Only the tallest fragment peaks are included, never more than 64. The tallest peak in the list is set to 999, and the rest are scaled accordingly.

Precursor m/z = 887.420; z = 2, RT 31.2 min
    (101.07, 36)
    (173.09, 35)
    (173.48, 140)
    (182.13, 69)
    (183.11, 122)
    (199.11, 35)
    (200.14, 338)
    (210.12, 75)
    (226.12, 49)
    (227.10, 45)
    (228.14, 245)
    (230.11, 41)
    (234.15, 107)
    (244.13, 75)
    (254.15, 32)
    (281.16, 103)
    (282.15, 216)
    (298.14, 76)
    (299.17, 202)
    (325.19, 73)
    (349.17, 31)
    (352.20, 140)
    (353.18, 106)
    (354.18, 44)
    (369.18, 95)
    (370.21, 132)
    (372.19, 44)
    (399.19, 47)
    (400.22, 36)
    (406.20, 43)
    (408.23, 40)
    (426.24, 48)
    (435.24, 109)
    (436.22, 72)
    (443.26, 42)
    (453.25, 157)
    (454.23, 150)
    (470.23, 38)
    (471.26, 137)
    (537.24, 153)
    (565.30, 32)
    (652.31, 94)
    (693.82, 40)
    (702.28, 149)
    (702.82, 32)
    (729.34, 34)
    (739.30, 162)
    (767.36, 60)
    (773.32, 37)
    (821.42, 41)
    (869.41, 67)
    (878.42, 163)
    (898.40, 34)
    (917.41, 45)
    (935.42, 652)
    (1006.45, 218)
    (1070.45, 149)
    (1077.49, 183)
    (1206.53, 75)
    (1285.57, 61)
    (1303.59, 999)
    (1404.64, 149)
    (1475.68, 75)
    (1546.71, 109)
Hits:
1. QVAATPEAAPVSDMGDSK, 0.99
Modifications: none | Intensity explained: 80% | Bonds covered: 13 of 17 | Protein: Peptidoglycan-associated lipoprotein (pal, Q726K3) | Species: Nitratidesulfovibrio vulgaris | Precursor neutral mass: 1772.825 Da | Stretches of unproven order: Q1-V2, P10-V11, S12-D13, S17-K18
Assignments: 101.07 (a1) | 173.09 (internal AT) | 199.11 (internal TP) | 200.14 (a2) | 210.12 (b2-18) | 226.12 (internal AAT-18) | 227.10 (internal PE) | 228.14 (b2) | 234.15 (y2) | 244.13 (internal AAT) | 281.16 (b3-18) | 282.15 (b3-17) | 298.14 (internal PEA) | 299.17 (b3) | 349.17 (y3) | 352.20 (b4-18) | 353.18 (b4-17) | 369.18 (internal PEAA) | 370.21 (b4) | 399.19 (internal ATPE) | 406.20 (y4) | 443.26 (a5) | 453.25 (b5-18) | 454.23 (b5-17) | 471.26 (b5) | 537.24 (y5) | 565.30 (internal PEAAPV) | 693.82 (y14-18^2) | 702.82 (y14^2) | 729.34 (y15-18^2) | 739.30 (y7) | 821.42 (b9-18) | 878.42 (parent-18^2) | 917.41 (y9-18) | 935.42 (y9) | 1006.45 (y10) | 1077.49 (y11) | 1206.53 (y12) | 1285.57 (y13-18) | 1303.59 (y13) | 1404.64 (y14) | 1475.68 (y15) | 1546.71 (y16)

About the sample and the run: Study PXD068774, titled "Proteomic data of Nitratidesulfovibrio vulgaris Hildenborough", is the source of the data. Origin (species): Nitratidesulfovibrio vulgaris str. Hildenborough. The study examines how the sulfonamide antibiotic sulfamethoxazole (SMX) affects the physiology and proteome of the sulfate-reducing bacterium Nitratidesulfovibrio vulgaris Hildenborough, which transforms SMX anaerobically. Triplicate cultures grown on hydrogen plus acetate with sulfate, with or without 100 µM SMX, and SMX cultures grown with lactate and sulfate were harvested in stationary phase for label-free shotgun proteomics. Recorded for this sample: strain: Hildenborough DSM 644; material: whole cell pellet; treatment: no sulfamethoxazole; dose: 0 µM; medium: hydrogen, acetate, sulfate; time: day 31, late stationary phase; extract: tryptic digest of crude extract. The protease used was trypsin. Instrument and fragmentation method: Orbitrap Fusion, HCD.